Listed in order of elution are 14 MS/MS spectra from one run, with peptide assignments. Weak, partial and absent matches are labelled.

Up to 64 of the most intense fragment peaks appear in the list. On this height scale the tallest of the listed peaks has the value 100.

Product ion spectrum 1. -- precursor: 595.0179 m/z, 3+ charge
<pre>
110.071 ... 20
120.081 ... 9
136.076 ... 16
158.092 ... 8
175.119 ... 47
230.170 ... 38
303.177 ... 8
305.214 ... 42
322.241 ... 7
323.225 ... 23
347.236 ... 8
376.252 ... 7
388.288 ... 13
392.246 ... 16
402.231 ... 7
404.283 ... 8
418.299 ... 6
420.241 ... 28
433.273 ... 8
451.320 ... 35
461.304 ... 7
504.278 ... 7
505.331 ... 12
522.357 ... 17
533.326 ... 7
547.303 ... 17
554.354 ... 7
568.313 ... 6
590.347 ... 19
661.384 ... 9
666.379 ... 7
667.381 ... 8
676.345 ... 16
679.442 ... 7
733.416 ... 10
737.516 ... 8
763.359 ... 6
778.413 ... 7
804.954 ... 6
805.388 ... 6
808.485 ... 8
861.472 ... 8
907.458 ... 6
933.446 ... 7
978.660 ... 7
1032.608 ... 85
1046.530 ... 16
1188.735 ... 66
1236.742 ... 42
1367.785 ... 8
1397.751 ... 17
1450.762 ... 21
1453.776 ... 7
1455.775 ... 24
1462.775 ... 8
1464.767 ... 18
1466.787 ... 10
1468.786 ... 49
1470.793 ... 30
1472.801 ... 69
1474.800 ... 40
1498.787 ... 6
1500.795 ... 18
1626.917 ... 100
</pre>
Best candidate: [+304.2071]-K[+304.2071]LQEEMLQR
Conf.: 0.99
Theoretical neutral mass: 1782.0319 Da | Mass error: -0.0 ppm | Specificity: one end was not made by the enzyme
Explained peaks:
y1 175.119
y2 303.177
y4 547.303
y5 676.345
y6 805.388
y7 933.446
y8 1046.530
b1 737.516
b3 978.660
b4++ 554.354
b5 1236.742
b6 1367.785
y1-NH3 158.092
cleaved tag 305.214

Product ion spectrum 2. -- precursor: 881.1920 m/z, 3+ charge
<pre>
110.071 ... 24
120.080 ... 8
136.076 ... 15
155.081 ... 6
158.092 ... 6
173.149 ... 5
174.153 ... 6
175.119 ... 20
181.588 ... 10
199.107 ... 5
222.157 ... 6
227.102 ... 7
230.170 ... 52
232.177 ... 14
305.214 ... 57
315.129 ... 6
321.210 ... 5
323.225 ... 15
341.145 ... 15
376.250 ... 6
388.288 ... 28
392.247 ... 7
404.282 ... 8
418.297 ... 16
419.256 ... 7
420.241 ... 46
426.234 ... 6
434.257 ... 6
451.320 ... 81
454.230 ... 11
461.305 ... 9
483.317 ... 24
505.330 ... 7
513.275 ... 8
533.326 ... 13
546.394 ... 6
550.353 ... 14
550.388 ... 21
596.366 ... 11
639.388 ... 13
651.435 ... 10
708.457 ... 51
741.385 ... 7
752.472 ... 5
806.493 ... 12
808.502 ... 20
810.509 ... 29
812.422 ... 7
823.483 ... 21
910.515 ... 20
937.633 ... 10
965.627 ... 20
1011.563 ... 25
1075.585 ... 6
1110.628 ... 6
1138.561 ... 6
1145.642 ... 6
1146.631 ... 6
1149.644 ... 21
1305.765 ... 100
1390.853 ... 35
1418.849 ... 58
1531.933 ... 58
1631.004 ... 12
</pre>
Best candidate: [+304.2071]-DLK[+304.2071]PENILVTSN[+0.9840]GTVK[+304.2071]
Conf.: 0.99
Theoretical neutral mass: 2640.5520 Da | Mass error: +0.8 ppm
Explained peaks:
y1 451.320
y2 550.388
y3 651.435
y4 708.457
y5 823.483
y6 910.515
y7 1011.563
y8 1110.628
b1 420.241
b2 533.326
b3 965.627
b3++ 483.317
b5++ 596.366
b6 1305.765
b7 1418.849
b8 1531.933
b9 1631.004
a1 392.247
a2 505.330
a3 937.633
a7 1390.853
int(PE-CO) 199.107
int(PE) 227.102
int(PEN) 341.145
int(PENI) 454.230
int(LK[+304.2071]) 546.394
cleaved tag 305.214

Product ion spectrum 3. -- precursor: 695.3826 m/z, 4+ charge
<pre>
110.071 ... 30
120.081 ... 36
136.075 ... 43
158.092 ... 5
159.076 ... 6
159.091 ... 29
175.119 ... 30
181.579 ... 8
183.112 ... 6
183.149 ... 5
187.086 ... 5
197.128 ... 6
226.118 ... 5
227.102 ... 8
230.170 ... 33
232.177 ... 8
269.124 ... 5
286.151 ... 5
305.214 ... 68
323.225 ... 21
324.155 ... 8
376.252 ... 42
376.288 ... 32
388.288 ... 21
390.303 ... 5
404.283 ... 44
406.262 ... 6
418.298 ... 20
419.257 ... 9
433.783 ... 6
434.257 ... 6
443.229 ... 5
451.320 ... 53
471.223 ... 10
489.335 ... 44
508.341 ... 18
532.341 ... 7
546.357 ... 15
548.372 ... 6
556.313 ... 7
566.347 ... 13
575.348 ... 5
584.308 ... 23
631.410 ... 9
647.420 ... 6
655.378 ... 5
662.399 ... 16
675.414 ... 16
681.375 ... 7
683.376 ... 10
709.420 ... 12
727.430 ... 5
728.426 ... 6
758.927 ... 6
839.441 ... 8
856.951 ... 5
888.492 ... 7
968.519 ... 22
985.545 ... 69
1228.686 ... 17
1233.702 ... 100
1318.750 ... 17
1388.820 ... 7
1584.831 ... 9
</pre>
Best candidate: [+304.2071]-ALWC[+57.0215]SDDK[+304.2071]QILSADDK[+304.2071] with an M+1 precursor
Conf.: 0.99
Theoretical neutral mass: 2776.4887 Da
Explained peaks:
y1 451.320
y2 566.347
y3 681.375
y5 839.441
b1 376.252
b2 489.335
b3 675.414
b8 1584.831
b9++ 856.951
a3 647.420
imm. W 159.091
cleaved tag 305.214

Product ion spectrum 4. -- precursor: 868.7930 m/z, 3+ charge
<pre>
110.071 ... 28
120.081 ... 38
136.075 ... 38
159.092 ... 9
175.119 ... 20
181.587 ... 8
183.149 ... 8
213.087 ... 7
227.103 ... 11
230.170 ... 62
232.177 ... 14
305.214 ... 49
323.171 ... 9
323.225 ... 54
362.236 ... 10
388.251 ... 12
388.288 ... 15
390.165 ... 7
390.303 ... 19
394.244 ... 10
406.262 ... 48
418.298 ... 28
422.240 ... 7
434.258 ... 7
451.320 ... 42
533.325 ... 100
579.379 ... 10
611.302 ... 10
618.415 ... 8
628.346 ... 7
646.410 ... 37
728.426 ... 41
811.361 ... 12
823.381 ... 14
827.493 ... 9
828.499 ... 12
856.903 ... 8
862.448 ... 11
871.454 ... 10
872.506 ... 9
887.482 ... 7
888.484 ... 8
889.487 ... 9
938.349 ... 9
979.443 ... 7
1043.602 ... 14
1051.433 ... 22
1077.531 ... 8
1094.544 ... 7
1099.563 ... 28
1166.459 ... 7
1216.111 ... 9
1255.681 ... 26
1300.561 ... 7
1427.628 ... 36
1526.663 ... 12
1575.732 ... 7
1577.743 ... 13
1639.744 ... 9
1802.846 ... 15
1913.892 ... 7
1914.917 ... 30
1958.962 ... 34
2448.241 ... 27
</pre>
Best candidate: [+304.2071]-IDLPEYQGEPDEISIQK[+304.2071] plus a sodium ion in place of a proton (+21.982 Da), site not determined
Conf.: 0.90
Explained peaks:
y1 451.320
y2 579.379
y6 1043.602
y8 1255.681
y8++ 628.346
y14 1958.962
b1 418.298
b2 533.325
b3 646.410
b5 872.506
a1 390.303
a3 618.415
int(PEY) 390.165
imm. Y 136.075
cleaved tag 305.214

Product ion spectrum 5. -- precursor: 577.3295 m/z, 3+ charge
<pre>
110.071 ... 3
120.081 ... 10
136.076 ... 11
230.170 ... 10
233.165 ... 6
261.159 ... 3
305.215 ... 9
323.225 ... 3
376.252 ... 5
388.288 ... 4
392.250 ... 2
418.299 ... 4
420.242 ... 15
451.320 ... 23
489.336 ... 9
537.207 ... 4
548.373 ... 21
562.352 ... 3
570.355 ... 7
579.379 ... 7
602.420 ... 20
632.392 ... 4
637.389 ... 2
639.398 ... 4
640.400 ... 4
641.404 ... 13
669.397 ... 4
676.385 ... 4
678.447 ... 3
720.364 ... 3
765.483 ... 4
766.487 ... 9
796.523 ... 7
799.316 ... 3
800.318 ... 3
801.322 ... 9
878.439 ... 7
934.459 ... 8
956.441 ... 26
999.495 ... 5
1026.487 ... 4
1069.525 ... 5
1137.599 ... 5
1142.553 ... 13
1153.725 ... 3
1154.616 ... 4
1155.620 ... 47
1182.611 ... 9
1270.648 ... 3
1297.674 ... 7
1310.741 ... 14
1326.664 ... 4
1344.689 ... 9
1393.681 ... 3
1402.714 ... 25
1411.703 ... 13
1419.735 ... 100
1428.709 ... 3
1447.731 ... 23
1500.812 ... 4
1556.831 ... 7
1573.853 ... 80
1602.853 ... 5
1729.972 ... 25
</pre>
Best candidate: [+304.2071]-DWNVDLIPK[+304.2071] with a sodium ion in place of a proton (+21.982 Da); the site is not settled
Conf.: 0.90
Explained peaks:
y1 451.320
y2 548.373
y8 1310.741
b1 420.242
b3 720.364
b5 956.441
b6 1069.525
b7 1182.611
a1 392.250
a7 1154.616
parent 1729.972
cleaved tag 305.215

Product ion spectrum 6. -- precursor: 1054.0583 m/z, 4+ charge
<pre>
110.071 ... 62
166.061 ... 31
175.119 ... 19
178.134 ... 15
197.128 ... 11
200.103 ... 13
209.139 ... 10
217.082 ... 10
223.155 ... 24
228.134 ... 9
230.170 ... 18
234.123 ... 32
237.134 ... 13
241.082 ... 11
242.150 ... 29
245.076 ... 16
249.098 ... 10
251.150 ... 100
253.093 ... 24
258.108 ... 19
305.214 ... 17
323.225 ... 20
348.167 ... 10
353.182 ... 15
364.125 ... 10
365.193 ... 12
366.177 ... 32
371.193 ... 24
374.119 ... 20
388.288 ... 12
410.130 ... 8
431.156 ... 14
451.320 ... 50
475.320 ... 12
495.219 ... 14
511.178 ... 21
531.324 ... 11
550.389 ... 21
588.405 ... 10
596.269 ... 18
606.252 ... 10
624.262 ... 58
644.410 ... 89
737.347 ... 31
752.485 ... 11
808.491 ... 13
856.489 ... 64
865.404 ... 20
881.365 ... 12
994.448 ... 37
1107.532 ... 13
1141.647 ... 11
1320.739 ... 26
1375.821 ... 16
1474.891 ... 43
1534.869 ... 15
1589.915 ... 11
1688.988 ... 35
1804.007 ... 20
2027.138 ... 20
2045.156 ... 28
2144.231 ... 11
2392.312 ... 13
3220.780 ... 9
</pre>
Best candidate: LHDEEIQELQAQIQEQHVQIDVDVSK[+304.2071]PDLTAALR
Conf.: 0.99
Theoretical neutral mass: 4212.1987 Da | Mass error: +1.3 ppm
Explained peaks:
y1 175.119
y5 531.324
y6 644.410
y8 856.489
y10 1375.821
y11 1474.891
y12 1589.915
y13 1688.988
y14 1804.007
y16 2045.156
y17 2144.231
b2 251.150
b3 366.177
b4 495.219
b5 624.262
b6 737.347
b7 865.404
b8 994.448
b9 1107.532
y16-H2O 2027.138
y19-NH3 2392.312
b3-H2O 348.167
b5-H2O 606.252
a2 223.155
a5 596.269
int(QA) 200.103
int(HV-CO) 209.139
int(DE-CO) 217.082
int(VQ) 228.134
int(HV) 237.134
int(IQ) 242.150
int(DE) 245.076
int(HD) 253.093
int(QE) 258.108
int(EIQ-H2O) 353.182
int(QHV) 365.193
int(EIQ) 371.193
int(DEE) 374.119
int(HDEE) 511.178
imm. H 110.071
cleaved tag 305.214

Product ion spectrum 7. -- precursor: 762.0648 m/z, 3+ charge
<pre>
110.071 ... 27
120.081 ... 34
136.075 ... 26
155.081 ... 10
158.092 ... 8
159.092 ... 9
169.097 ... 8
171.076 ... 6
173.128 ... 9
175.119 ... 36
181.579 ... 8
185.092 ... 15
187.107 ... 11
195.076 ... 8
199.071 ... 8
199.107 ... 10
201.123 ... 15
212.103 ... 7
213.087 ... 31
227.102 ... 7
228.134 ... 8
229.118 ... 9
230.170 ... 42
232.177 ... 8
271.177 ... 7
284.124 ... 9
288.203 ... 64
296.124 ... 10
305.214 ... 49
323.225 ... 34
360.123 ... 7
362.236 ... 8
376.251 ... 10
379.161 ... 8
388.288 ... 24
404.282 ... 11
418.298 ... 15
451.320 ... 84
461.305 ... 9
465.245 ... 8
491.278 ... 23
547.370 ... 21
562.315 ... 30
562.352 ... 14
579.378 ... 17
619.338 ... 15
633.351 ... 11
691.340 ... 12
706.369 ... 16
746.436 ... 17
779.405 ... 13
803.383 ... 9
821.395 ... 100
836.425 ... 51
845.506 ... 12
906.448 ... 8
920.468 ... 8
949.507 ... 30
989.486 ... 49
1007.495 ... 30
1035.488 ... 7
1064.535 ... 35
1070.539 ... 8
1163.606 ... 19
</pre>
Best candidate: [+304.2071]-GEAGSDVSLVDLGFQTDLR with an M+1 precursor
Conf.: 0.99
Theoretical neutral mass: 2282.1715 Da
Explained peaks:
y1 175.119
y2 288.203
y6 779.405
y7 836.425
y8 949.507
y9 1064.535
y10 1163.606
b1 362.236
b2 491.278
b3 562.315
b4 619.338
b5 706.369
b6 821.395
b7 920.468
b8 1007.495
y1-NH3 158.092
y2-NH3 271.177
b6-H2O 803.383
b8-H2O 989.486
int(VS-H2O) 169.097
int(SL-CO) 173.128
int(VS) 187.107
int(SL) 201.123
int(DL) 229.118
imm. F 120.081
cleaved tag 305.214

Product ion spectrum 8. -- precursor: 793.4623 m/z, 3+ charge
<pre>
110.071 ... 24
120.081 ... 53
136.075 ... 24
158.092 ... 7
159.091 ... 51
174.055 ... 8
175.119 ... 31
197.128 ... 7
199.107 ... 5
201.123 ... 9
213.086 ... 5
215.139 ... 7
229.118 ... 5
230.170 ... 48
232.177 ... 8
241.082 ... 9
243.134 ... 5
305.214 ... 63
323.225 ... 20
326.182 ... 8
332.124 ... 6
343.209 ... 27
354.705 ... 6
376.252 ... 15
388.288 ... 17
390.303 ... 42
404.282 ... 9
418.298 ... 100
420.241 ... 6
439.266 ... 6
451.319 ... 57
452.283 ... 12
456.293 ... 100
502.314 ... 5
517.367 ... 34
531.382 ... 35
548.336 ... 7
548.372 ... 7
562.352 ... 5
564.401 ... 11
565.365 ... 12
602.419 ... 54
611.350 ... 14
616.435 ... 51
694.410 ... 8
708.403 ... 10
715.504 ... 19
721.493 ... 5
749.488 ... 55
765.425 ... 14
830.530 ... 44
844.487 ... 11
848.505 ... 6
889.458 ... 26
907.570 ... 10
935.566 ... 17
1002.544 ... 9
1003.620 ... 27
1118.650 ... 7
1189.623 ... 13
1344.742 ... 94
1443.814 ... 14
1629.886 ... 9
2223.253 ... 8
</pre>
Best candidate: [+304.2071]-IIAFWVPEDK[+304.2071]DIPAR
Conf.: 0.99
Theoretical neutral mass: 2377.3655 Da | Mass error: -0.2 ppm | Specificity: one end was not made by the enzyme
Explained peaks:
y1 175.119
y3 343.209
y4 456.293
y6 1003.620
y6++ 502.314
y7 1118.650
y9 1344.742
y10 1443.814
y11 1629.886
b1 418.298
b2 531.382
b3 602.419
b4 749.488
b5 935.566
y1-NH3 158.092
y3-NH3 326.182
y4-NH3 439.266
a1 390.303
a4 721.493
a5 907.570
int(VP) 197.128
int(DI-CO) 201.123
int(DI) 229.118
int(DK[+304.2071]) 548.336
int(PEDK[+304.2071]D) 889.458
int(PEDK[+304.2071]DI) 1002.544
imm. F 120.081
imm. W 159.091
cleaved tag 305.214

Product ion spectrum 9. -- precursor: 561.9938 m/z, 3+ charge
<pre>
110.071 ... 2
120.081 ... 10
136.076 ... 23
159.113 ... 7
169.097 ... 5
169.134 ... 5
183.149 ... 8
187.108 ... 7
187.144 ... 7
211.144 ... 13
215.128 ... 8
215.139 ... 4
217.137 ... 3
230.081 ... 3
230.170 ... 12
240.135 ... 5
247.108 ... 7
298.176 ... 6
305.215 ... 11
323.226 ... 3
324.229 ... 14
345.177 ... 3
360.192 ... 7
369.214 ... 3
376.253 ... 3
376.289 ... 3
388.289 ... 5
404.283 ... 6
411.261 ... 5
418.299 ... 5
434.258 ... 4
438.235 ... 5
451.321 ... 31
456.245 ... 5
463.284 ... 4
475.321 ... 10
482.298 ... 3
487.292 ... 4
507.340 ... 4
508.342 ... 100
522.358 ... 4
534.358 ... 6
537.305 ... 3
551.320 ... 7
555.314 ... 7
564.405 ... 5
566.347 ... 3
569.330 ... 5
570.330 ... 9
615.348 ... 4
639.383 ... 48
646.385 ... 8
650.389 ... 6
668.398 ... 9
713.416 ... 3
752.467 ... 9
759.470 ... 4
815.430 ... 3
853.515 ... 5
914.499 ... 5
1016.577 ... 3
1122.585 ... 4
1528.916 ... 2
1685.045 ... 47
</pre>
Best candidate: VSASPLLYTLMGK[+304.2071]
Conf.: 0.99
Theoretical neutral mass: 1682.9602 Da | Mass error: -0.4 ppm
Explained peaks:
y1 451.321
y2 508.342
y3 639.383
y4 752.467
y5 853.515
y6 1016.577
b2 187.108
b4 345.177
b6 555.314
b7 668.398
b2-H2O 169.097
b3-H2O 240.135
b6-H2O 537.305
b7-H2O 650.389
b9-H2O 914.499
a2 159.113
int(PL-CO) 183.149
int(TL-CO) 187.144
int(PL) 211.144
int(TL) 215.139
int(SPL) 298.176
int(PLL) 324.229
int(ASPL) 369.214
int(SPLL) 411.261
int(PLLY) 487.292
imm. Y 136.076
cleaved tag 305.215

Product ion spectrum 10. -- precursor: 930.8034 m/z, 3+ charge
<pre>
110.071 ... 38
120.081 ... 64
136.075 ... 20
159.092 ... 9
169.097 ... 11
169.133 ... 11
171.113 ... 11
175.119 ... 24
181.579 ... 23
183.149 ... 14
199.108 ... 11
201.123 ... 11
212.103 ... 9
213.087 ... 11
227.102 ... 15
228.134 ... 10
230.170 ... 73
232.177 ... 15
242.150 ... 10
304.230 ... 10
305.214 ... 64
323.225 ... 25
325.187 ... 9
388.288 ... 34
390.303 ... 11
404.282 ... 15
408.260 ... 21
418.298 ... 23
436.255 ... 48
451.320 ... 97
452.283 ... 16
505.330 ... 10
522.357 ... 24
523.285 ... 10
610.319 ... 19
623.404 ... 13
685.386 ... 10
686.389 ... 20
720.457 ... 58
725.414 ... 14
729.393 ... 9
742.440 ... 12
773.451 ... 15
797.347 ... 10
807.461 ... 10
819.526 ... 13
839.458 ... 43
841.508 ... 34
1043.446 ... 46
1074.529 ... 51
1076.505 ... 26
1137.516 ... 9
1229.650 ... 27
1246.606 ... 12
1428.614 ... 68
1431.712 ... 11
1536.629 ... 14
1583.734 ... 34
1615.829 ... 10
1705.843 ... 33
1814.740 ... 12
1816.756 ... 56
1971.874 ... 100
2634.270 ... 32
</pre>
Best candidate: [+304.2071]-MSSFGDFVALSDIC[+57.0215]DVPTAK[+304.2071] + a sodium ion in place of a proton (+21.982 Da) (site open)
Conf.: 0.90
Explained peaks:
y1 451.320
y2 522.357
y3 623.404
y4 720.457
y5 819.526
y10 1431.712
y12 1615.829
b1 436.255
b2 523.285
b3 610.319
b7 1076.505
b9 1246.606
b12 1583.734
b15 1971.874
y2-NH3 505.330
a1 408.260
imm. F 120.081
cleaved tag 305.214

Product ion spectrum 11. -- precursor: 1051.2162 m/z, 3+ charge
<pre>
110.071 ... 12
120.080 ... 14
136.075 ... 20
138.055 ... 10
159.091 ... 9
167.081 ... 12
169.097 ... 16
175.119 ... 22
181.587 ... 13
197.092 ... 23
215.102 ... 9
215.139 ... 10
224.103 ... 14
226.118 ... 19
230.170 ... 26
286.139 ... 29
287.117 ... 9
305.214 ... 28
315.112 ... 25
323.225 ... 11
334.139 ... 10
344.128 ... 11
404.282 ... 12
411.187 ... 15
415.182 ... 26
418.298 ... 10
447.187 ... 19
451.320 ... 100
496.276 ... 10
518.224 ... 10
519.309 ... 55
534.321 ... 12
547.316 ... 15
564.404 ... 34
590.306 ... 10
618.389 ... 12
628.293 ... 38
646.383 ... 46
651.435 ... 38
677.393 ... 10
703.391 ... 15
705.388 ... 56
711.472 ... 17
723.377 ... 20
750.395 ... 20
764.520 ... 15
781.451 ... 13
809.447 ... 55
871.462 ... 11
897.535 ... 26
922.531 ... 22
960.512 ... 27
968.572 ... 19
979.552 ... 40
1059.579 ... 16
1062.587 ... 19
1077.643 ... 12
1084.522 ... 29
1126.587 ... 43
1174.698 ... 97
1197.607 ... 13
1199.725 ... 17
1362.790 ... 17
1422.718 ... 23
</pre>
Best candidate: [+304.2071]-GQGVYLGM[+15.9949]PGC[+57.0215]LPAYDALAGEFIK[+304.2071]
Conf.: 0.85
Theoretical neutral mass: 3150.6379 Da | Mass error: -3.5 ppm
Explained peaks:
y1 451.320
y2 564.404
y3 711.472
y5 897.535
y6 968.572
b3 547.316
b4 646.383
b5 809.447
b6 922.531
b7 979.552
b8 1126.587
b8-CH4SO 1062.587
a4 618.389
a5 781.451
int(PGC[+57.0215]) 315.112
int(GEF) 334.139
int(PAYD) 447.187
int(PAYDA) 518.224
imm. F 120.080
imm. Y 136.075
cleaved tag 305.214

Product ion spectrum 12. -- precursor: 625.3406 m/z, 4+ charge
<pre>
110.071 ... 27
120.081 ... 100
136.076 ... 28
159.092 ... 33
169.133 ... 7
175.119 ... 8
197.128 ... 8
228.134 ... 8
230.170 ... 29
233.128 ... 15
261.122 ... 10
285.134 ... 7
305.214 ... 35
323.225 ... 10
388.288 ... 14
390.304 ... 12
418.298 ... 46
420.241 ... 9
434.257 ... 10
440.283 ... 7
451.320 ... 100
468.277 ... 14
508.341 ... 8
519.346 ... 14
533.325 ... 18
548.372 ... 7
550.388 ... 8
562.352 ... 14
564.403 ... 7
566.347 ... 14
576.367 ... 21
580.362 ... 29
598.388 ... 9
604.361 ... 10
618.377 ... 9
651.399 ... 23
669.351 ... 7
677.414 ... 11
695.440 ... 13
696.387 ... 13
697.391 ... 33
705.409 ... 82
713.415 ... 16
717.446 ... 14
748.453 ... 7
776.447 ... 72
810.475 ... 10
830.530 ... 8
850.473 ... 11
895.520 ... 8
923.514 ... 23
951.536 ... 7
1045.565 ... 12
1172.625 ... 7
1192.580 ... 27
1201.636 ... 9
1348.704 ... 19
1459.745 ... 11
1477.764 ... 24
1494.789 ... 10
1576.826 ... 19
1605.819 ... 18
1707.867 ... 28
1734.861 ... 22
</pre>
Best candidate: no reliable match

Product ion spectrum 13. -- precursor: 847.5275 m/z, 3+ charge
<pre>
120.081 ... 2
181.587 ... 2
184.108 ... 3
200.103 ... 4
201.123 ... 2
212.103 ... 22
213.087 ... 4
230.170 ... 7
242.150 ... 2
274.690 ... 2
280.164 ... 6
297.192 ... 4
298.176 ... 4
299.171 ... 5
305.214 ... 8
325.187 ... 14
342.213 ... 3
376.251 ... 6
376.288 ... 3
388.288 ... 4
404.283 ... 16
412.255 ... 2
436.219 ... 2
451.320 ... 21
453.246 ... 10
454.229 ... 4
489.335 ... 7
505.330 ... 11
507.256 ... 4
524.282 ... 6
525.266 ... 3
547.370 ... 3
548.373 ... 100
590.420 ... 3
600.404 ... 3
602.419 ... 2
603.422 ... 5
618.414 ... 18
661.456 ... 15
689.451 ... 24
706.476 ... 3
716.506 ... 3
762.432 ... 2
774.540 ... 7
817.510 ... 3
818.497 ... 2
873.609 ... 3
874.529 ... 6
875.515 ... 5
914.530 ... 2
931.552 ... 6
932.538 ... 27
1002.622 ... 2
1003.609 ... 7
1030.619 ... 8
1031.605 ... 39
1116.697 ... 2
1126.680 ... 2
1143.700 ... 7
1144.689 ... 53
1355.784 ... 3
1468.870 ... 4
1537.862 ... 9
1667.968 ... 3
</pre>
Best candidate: [+304.2071]-VTIAQ[+0.9840]GGVLPNIQAVLLPK[+304.2071]
Conf.: 0.40
Other candidates: [+304.2071]-VTIAQGGVLPN[+0.9840]IQAVLLPK[+304.2071] [0.10]
Localization is not certain.
Explained peaks (top candidate):
y1 451.320
y2 548.373
y2++ 274.690
y3 661.456
y4 774.540
y5 873.609
b1 404.283
b2 505.330
b3 618.414
b4 689.451
b5 818.497
b6 875.515
b7 932.538
b8 1031.605
b9 1144.689
b11 1355.784
b12 1468.870
b14 1667.968
b3-H2O 600.404
b7-H2O 914.530
b9-H2O 1126.680
a1 376.288
a3 590.420
a8 1003.609
a9 1116.697
int(PN-CO) 184.108
int(QA) 200.103
int(PN) 212.103
int(IQ) 242.150
int(QAV) 299.171
int(LPN) 325.187
int(IQAV) 412.255
int(PNIQ) 453.246
int(PNIQA) 524.282
cleaved tag 305.214

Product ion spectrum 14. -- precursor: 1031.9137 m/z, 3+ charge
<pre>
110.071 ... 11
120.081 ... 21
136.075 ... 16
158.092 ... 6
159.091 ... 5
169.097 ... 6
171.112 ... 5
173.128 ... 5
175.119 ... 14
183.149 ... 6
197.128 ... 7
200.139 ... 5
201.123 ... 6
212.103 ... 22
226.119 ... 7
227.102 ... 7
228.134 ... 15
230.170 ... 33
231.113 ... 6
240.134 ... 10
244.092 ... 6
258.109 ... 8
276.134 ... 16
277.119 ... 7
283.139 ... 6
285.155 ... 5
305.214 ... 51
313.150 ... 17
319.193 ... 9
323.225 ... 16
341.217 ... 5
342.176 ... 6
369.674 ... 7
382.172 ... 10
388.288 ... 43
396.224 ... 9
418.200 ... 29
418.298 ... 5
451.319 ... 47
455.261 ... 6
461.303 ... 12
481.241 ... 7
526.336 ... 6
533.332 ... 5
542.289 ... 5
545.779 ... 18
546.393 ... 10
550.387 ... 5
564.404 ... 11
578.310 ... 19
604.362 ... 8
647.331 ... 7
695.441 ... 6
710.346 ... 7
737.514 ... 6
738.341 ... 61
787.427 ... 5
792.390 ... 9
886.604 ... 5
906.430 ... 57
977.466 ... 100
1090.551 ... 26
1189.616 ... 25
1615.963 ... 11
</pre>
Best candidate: [+304.2071]-SGEC[+57.0215]PAALVGGINLLLK[+304.2071]PNTSVQF
Conf.: 0.90
Theoretical neutral mass: 3092.7189 Da | Mass error: +0.1 ppm | Specificity: one end was not made by the enzyme
Explained peaks:
y7 792.390
b3 578.310
b4 738.341
b6 906.430
b7 977.466
b8 1090.551
b9 1189.616
y2-H2O 276.134
y2-NH3 277.119
a4 710.346
int(GGI) 228.134
int(PAA) 240.134
int(GIN) 285.155
int(PNT) 313.150
int(INL) 341.217
int(GGIN) 342.176
imm. F 120.081
cleaved tag 305.214

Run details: organism=Mus musculus. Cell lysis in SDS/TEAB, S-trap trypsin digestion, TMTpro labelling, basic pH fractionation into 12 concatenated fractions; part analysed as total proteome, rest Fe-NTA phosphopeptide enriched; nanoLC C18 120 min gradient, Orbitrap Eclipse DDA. The sample: material: chondrocytes; extract: total protein (unenriched); fraction: 08. Proteins were digested with trypsin.